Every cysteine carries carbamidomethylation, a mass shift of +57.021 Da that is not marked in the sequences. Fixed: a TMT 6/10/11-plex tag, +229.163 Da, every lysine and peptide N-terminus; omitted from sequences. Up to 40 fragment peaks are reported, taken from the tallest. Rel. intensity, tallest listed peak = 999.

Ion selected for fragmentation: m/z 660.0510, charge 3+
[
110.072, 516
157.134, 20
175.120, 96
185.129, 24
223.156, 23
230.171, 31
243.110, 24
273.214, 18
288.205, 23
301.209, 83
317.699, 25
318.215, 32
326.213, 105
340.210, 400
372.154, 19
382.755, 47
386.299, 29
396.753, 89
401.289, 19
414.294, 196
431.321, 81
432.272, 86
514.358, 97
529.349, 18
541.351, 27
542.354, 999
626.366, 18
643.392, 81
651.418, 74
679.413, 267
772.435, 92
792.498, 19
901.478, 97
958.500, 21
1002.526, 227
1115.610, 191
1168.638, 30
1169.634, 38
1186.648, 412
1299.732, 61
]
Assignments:
y1: 175.120
y2: 288.205
y3: 401.289
y4: 529.349
y5: 643.392
y6: 772.435
y7: 901.478
y8: 1002.526
y9: 1115.610
y10: 1186.648
y11: 1299.732
b1: 301.209
b2: 414.294
b3: 542.354
b4: 679.413
b4²⁺: 340.210
b5: 792.498
b5²⁺: 396.753
b6²⁺: 432.272
y5-NH3: 626.366
y10-H2O: 1168.638
y10-NH3: 1169.634
a1: 273.214
a2: 386.299
a3: 514.358
a4: 651.418
internal IA-CO: 157.134
internal IA: 185.129
internal NQ: 243.110
internal ENQ: 372.154
H immonium: 110.072
intact tag: 230.171
Peptide candidates:
1. ALQHIALTEENQLLR | very high, 99%
Modifications: only the fixed ones
Formula: C84[13C]4H149N24[15N]O26
Calculated mass: 1977.1210 Da
Mass error: +5.1 ppm
Share of listed intensity explained: 92%
Backbone bonds with an ion: 14 of 14
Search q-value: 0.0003
Protein match: Stage 0 sporulation protein A homolog (Dhaf_0198, B8FZI3)
Precursor neutral mass: 1977.131 Da
Order not shown by the fragments: none

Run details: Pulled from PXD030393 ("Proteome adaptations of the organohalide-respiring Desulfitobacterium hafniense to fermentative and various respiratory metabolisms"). organism=Desulfitobacterium hafniense DCB-2. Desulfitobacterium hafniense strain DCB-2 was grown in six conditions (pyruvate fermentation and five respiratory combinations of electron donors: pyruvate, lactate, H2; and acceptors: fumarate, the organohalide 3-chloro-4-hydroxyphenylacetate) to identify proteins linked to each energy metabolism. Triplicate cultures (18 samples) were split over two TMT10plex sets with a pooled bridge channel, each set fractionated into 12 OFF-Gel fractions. Recorded for this sample: strain: DCB-2; material: cells; extract: OFF-Gel peptide fraction; fraction: 05. The protein sample was treated with trypsin for digestion. The measurements used Orbitrap Fusion Lumos as the mass spectrometer and HCD for fragmentation.